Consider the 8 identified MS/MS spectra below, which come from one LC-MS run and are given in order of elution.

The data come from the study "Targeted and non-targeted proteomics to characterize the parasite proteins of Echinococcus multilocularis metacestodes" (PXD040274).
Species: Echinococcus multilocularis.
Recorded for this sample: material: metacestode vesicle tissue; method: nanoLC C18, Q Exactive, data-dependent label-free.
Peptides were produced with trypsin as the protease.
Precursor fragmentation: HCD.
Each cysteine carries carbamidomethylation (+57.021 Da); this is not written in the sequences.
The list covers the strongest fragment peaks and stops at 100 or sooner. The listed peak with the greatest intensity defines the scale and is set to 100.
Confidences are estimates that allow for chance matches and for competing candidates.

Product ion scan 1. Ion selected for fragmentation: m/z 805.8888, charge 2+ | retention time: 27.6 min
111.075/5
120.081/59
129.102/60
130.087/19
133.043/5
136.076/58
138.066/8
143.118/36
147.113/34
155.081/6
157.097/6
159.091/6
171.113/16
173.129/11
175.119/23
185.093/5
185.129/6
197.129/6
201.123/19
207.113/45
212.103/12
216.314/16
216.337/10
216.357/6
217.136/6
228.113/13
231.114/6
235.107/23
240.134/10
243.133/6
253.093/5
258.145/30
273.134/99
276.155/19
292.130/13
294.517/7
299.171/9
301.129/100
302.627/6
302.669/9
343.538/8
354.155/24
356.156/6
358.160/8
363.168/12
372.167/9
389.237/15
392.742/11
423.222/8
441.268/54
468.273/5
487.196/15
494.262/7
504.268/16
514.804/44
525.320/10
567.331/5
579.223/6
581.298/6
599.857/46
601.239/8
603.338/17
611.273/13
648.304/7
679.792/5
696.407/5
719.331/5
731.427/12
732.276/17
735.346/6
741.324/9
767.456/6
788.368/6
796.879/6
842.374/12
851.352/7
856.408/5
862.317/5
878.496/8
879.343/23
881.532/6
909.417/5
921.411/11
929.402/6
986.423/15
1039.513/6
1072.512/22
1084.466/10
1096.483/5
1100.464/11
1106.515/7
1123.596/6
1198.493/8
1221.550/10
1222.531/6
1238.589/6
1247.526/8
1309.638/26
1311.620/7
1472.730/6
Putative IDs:
* HYADNMFKVDIEK isolated at M+1 [0.99]
Peaks accounted for: 147.113 -> y1, 276.155 -> y2, 389.237 -> y3, 504.268 -> y4, 603.338 -> y5, 731.427 -> y6, 878.496 -> y7, 1123.596 -> y9, 1238.589 -> y10, 1309.638 -> y11, 1472.730 -> y12, 301.129 -> b2, 372.167 -> b3, 487.196 -> b4, 601.239 -> b5, 732.276 -> b6, 879.343 -> b7, 1106.515 -> b9, 1221.550 -> b10, 611.273 -> b10^2+, 129.102 -> y1-H2O, 130.087 -> y1-NH3, 258.145 -> y2-H2O, 354.155 -> b3-H2O, 862.317 -> b7-NH3, 273.134 -> a2, 851.352 -> a7, 796.879 -> precursor-NH3^2+, 207.113 -> int YA-CO, 235.107 -> int YA, 243.133 -> int IE, 358.160 -> int DIE, 120.081 -> F immonium, 136.076 -> Y immonium

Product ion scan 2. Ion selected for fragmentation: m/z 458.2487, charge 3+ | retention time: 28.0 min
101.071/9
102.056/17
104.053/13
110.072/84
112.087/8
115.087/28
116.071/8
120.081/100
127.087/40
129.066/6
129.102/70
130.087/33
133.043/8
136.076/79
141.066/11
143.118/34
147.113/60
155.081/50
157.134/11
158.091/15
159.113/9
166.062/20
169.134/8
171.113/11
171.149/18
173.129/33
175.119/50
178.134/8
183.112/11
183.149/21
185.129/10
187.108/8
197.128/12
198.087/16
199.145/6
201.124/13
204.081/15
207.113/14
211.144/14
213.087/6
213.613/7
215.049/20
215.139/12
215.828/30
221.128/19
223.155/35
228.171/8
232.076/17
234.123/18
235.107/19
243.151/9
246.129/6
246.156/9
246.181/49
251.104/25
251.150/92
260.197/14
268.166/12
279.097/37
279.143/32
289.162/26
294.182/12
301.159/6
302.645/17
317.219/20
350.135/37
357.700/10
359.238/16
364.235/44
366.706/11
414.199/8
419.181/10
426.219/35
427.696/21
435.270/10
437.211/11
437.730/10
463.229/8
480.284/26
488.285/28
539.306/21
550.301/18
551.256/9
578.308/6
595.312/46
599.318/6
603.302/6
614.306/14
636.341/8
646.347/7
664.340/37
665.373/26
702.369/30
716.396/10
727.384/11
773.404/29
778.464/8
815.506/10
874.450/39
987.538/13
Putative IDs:
* IHLADNIDYAVK isolated at M+1 [0.99]
Peaks accounted for: 147.113 -> y1, 246.181 -> y2, 317.219 -> y3, 159.113 -> y3^2+, 480.284 -> y4, 595.312 -> y5, 251.150 -> b2, 364.235 -> b3, 435.270 -> b4, 550.301 -> b5, 664.340 -> b6, 129.102 -> y1-H2O, 130.087 -> y1-NH3, 228.171 -> y2-H2O, 874.450 -> b8-H2O, 437.730 -> b8-H2O^2+, 223.155 -> a2, 350.135 -> int DYA, 414.199 -> int LADN, 110.072 -> H immonium, 136.076 -> Y immonium

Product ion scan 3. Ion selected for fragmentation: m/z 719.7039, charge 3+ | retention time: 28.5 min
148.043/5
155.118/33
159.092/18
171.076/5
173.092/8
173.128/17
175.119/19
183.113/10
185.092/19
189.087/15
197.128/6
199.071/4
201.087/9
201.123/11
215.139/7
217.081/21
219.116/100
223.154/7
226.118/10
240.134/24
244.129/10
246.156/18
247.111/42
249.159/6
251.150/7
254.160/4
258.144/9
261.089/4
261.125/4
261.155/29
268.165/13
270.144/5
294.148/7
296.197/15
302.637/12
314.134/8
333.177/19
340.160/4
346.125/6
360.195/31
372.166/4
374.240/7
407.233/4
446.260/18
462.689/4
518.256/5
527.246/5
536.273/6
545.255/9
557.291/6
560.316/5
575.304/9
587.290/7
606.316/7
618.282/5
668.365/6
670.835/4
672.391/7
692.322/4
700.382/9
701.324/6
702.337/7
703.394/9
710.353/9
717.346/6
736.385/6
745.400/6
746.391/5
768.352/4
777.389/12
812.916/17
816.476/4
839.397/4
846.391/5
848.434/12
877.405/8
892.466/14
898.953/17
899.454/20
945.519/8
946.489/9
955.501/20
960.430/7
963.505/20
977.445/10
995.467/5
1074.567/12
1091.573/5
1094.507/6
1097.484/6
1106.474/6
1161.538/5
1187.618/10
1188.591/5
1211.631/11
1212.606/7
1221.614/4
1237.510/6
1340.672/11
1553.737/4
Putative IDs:
* M(+15.99)VLTAAGGVEHEELKELGEK isolated at M+1 [0.99]
Peaks accounted for: 333.177 -> y3, 446.260 -> y4, 575.304 -> y5, 703.394 -> y6, 816.476 -> y7, 945.519 -> y8, 1074.567 -> y9, 1211.631 -> y10, 606.316 -> y10^2+, 1340.672 -> y11, 670.835 -> y11^2+, 777.389 -> y14^2+, 812.916 -> y15^2+, 848.434 -> y16^2+, 898.953 -> y17^2+, 955.501 -> y18^2+, 247.111 -> b2, 360.195 -> b3, 717.346 -> b8, 258.144 -> y2-H2O, 557.291 -> y5-H2O, 946.489 -> y18-H2O^2+, 183.113 -> b2-CH4SO, 296.197 -> b3-CH4SO, 219.116 -> a2, 226.118 -> int TAA-H2O, 244.129 -> int TAA, 899.454 -> y17^2+ isotope

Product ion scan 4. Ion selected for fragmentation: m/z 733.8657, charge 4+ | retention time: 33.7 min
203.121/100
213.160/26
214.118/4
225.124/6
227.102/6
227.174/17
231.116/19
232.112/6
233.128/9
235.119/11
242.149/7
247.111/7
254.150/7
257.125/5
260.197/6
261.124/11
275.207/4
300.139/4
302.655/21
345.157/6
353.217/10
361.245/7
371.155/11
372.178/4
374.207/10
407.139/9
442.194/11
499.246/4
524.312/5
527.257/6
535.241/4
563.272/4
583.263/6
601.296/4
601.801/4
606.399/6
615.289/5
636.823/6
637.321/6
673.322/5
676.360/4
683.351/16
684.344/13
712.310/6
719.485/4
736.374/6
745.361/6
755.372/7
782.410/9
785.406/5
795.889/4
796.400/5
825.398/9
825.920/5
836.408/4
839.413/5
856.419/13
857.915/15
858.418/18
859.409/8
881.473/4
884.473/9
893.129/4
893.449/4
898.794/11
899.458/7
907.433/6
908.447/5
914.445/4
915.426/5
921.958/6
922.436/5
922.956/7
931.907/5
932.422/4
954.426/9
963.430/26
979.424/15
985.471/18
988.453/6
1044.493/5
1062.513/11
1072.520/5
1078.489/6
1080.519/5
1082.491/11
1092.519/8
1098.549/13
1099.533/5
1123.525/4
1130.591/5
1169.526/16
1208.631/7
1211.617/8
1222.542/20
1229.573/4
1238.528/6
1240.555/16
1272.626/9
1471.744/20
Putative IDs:
* MVNAASLTHYPHHPYLLETACYTIK isolated at M+2 [0.99]
Peaks accounted for: 260.197 -> y2, 361.245 -> y3, 524.312 -> y4, 684.344 -> y5, 755.372 -> y6, 856.419 -> y7, 985.471 -> y8, 1098.549 -> y9, 1211.617 -> y10, 1471.744 -> y12, 736.374 -> y12^2+, 921.958 -> y15^2+, 231.116 -> b2, 345.157 -> b3, 839.413 -> y7-NH3, 1080.519 -> y9-H2O, 795.889 -> y13-H2O^2+, 796.400 -> y13-NH3^2+, 907.433 -> b9-H2O, 908.447 -> b9-NH3, 203.121 -> a2, 257.125 -> int NAA, 372.178 -> int PHH, 374.207 -> int PYL, 535.241 -> int HYPH

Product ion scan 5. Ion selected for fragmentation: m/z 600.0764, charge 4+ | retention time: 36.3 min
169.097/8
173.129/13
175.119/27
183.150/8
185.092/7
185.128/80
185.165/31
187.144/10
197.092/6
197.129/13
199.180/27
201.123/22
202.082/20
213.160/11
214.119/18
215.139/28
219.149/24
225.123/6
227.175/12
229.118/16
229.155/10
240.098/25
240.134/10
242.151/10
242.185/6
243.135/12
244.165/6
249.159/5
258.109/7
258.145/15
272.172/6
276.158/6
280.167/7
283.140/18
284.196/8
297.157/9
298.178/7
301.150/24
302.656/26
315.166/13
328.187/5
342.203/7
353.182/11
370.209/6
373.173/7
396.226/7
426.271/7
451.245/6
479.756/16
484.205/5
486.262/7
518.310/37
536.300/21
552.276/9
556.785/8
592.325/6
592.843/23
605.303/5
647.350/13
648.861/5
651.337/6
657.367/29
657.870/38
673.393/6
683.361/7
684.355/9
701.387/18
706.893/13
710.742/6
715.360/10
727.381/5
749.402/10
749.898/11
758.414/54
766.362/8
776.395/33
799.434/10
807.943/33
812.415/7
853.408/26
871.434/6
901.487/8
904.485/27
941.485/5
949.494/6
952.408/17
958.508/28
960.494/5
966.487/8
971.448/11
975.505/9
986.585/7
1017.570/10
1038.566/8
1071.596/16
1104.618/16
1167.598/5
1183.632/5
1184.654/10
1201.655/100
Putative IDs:
* EQLQKEDLVEILGPRPFQEK isolated at M+1 [0.90]
Peaks accounted for: 276.158 -> y2, 901.487 -> y7, 451.245 -> y7^2+, 958.508 -> y8, 479.756 -> y8^2+, 1071.596 -> y9, 536.300 -> y9^2+, 592.843 -> y10^2+, 657.367 -> y11^2+, 706.893 -> y12^2+, 258.109 -> b2, 258.145 -> y2-H2O, 941.485 -> y8-NH3, 648.861 -> y11-NH3^2+, 240.098 -> b2-H2O, 353.182 -> b3-H2O, 853.408 -> b7-H2O, 966.487 -> b8-H2O, 799.434 -> precursor^3+, 657.870 -> y11^2+ isotope

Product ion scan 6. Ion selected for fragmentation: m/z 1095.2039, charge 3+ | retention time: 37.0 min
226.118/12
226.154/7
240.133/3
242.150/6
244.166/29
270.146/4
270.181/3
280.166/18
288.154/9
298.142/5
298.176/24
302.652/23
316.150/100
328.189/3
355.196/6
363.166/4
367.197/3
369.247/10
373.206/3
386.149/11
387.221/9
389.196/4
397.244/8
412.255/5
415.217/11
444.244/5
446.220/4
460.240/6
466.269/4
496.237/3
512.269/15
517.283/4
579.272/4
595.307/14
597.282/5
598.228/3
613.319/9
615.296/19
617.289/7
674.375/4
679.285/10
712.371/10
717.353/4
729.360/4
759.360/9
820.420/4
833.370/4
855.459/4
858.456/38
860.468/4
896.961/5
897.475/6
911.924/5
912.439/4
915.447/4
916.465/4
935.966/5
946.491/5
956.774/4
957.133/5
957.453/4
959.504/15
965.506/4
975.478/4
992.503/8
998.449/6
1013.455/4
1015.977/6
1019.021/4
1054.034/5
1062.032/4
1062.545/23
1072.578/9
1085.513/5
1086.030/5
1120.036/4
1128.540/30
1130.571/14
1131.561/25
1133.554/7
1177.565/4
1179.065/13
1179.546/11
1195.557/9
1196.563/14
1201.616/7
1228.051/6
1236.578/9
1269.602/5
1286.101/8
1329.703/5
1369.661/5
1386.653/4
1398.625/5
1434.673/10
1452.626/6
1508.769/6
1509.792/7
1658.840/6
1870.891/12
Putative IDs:
* SDLVPSLVDTPQCPDAEEKELTPSTLSEPK isolated at M+1 [0.99]
Peaks accounted for: 244.166 -> y2, 373.206 -> y3, 460.240 -> y4, 674.375 -> y6, 858.456 -> y8, 959.504 -> y9, 1072.578 -> y10, 1201.616 -> y11, 1329.703 -> y12, 1658.840 -> y15, 1870.891 -> y17, 935.966 -> y17^2+, 1015.977 -> y18^2+, 1128.540 -> y20^2+, 1179.065 -> y21^2+, 1236.578 -> y22^2+, 1286.101 -> y23^2+, 1434.673 -> y26^2+, 316.150 -> b3, 415.217 -> b4, 512.269 -> b5, 226.154 -> y2-H2O, 355.196 -> y3-H2O, 1120.036 -> y20-NH3^2+, 1228.051 -> y22-NH3^2+, 298.142 -> b3-H2O, 288.154 -> a3, 387.221 -> a4, 226.118 -> int PQ, 280.166 -> int PSL-H2O, 298.176 -> int PSL, 386.149 -> int PQC, 397.244 -> int LVPS, 598.228 -> int PQCPD, 613.319 -> int PSLVDT, 615.296 -> int PSTLSE

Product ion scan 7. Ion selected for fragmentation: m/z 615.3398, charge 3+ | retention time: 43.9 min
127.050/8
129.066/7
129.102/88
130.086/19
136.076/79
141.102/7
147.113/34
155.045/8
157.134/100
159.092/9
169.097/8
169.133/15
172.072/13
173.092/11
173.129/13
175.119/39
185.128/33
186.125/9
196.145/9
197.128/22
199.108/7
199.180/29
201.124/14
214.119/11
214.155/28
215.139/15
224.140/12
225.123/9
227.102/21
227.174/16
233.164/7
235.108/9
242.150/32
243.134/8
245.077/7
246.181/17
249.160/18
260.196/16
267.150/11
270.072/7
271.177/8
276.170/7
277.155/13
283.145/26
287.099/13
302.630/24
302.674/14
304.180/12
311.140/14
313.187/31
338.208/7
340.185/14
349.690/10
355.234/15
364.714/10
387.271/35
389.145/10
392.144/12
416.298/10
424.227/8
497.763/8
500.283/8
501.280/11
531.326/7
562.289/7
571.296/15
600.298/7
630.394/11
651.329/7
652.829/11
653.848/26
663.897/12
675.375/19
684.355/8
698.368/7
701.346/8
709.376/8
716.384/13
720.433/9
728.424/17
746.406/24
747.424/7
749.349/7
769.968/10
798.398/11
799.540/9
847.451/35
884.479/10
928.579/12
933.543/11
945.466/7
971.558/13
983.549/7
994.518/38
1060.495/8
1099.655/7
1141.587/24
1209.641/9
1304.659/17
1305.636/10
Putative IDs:
* ALQLIYFFTAGKDEVK isolated at M+1 [0.99]
Peaks accounted for: 147.113 -> y1, 246.181 -> y2, 675.375 -> y6, 746.406 -> y7, 847.451 -> y8, 424.227 -> y8^2+, 994.518 -> y9, 497.763 -> y9^2+, 1141.587 -> y10, 571.296 -> y10^2+, 1304.659 -> y11, 652.829 -> y11^2+, 709.376 -> y12^2+, 185.128 -> b2, 313.187 -> b3, 129.102 -> y1-H2O, 130.086 -> y1-NH3, 562.289 -> y10-H2O^2+, 157.134 -> a2, 355.234 -> int LQL, 136.076 -> Y immonium

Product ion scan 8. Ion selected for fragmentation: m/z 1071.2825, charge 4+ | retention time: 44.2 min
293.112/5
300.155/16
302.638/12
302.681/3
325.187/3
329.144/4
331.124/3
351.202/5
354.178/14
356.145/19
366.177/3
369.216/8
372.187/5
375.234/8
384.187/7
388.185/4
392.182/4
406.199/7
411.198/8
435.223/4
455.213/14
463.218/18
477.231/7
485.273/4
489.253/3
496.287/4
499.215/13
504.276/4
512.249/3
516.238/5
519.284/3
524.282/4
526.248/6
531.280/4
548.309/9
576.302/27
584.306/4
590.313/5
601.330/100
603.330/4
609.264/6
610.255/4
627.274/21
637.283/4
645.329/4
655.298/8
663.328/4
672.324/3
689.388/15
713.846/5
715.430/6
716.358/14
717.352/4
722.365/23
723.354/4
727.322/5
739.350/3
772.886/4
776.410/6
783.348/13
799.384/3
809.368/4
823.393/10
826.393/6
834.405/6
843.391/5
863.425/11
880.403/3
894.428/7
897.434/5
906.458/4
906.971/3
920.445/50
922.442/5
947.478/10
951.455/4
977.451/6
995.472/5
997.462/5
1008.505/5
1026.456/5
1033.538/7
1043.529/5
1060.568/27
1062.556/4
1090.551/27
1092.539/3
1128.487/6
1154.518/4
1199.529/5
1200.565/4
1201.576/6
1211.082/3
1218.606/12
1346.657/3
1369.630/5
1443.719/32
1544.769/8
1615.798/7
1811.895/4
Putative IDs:
* AVEYLISGNLPEEVAEQPASQDQPVATPQQGIGFDPESLR isolated at M+2 [0.95]
Peaks accounted for: 375.234 -> y3, 504.276 -> y4, 601.330 -> y5, 716.358 -> y6, 863.425 -> y7, 920.445 -> y8, 1033.538 -> y9, 1090.551 -> y10, 1218.606 -> y11, 1346.657 -> y12, 1443.719 -> y13, 722.365 -> y13^2+, 1544.769 -> y14, 772.886 -> y14^2+, 1615.798 -> y15, 906.458 -> y17^2+, 300.155 -> b3, 463.218 -> b4, 576.302 -> b5, 689.388 -> b6, 776.410 -> b7, 947.478 -> b9, 1060.568 -> b10, 584.306 -> y5-NH3, 1201.576 -> y11-NH3, 713.846 -> y13-NH3^2+, 1211.082 -> y23-NH3^2+, 1043.529 -> b10-NH3, 435.223 -> a4, 548.309 -> a5, 293.112 -> int EY, 325.187 -> int NLP, 329.144 -> int AEQ, 331.124 -> int SQD, 354.178 -> int PQQ, 356.145 -> int PEE, 369.216 -> int PVAT, 372.187 -> int ISGN, 384.187 -> int QPAS, 388.185 -> int EYL-H2O, 392.182 -> int VEY, 406.199 -> int EYL, 411.198 -> int PQQG, 455.213 -> int PEEV, 499.215 -> int PASQD, 519.284 -> int EYLI, 524.282 -> int PQQGI, 526.248 -> int PEEVA, 627.274 -> int PASQDQ